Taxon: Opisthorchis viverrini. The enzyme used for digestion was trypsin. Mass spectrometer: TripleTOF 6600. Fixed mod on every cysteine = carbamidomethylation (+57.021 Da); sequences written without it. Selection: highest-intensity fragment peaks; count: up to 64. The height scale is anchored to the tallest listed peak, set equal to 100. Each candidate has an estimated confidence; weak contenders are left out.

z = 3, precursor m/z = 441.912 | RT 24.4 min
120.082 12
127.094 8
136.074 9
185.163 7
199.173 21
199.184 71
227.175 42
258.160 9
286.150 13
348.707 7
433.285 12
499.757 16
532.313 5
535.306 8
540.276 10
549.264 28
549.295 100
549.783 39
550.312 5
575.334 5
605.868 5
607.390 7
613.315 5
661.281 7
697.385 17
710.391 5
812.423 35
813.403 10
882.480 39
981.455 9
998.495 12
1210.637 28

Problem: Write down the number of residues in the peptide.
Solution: 11 residues long.

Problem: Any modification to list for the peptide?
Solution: No, nothing to report.

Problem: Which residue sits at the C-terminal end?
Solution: Lysine, i.e. K.

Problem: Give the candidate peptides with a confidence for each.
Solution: LIVWDTYTGKK
Probability: 0.99

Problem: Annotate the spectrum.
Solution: {"y(4)": 433.29, "y(6)": 697.39, "y(7)": 812.42, "y(8)": 998.50, "y(8)++": 499.76, "y(9)++": 549.30, "y(10)": 1210.64, "b(2)": 227.18, "y(8)-NH3": 981.46, "y(9)-H2O++": 540.28, "b(6)-H2O": 710.39, "a(2)": 199.18, "immonium Y": 136.07}